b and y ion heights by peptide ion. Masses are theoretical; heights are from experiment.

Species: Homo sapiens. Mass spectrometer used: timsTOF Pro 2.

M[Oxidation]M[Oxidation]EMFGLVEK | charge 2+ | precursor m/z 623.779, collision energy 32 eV
    276.155, 4436 y2
    295.078, 4812 b2
    375.224, 3760 y3
    424.121, 7441 b3
    488.308, 4211 y4
    545.329, 6616 y5
    555.161, 4963 b4
    692.398, 6089 y6
    702.230, 2556 b5
    759.251, 3533 b6
    823.438, 10000 y7
    872.335, 1804 b7
    952.481, 7896 y8
    971.404, 827 b8
    1099.516, 2856 y9

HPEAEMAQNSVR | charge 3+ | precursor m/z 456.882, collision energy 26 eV
    235.119, 3042 b2
    364.162, 2783 b3
    435.199, 3867 b4
    475.262, 6289 y4
    564.241, 10000 b5
    603.321, 3867 y5
    616.290, 6802 y11++
    674.358, 3608 y6
    695.282, 5308 b6
    766.319, 8198 b7
    805.398, 2474 y7
    894.377, 2629 b8

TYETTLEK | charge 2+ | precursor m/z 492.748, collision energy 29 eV
    276.155, 3066 y2
    389.239, 3782 y3
    490.287, 2815 y4
    591.335, 588 y5
    596.256, 883 b5
    709.340, 2185 b6
    720.377, 10000 y6
    883.441, 2732 y7

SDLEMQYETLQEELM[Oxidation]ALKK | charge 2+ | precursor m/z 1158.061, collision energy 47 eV
    316.150, 5850 b3
    388.292, 10000 y3
    576.233, 4575 b5
    606.364, 4468 y5
    704.292, 5850 b6
    719.448, 9253 y6
    848.491, 5850 y7
    867.355, 4363 b7
    977.534, 6597 y8
    996.398, 5957 b8
    1105.592, 6064 y9

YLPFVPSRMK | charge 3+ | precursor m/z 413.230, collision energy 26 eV
    481.268, 7617 y8++
    521.286, 3572 y4
    618.339, 10000 y5
    620.344, 4602 b5
    717.397, 1270 b6
    717.408, 2063 y6
    864.476, 5317 y7

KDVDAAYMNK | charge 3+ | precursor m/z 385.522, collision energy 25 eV
    244.129, 2128 b2
    261.156, 3882 y2
    343.198, 4548 b3
    392.196, 2207 y3
    458.225, 10000 b4
    529.262, 8057 b5
    555.260, 5879 y4
    600.299, 7715 b6
    626.297, 5186 y5
    697.334, 1037 y6
    763.362, 1462 b7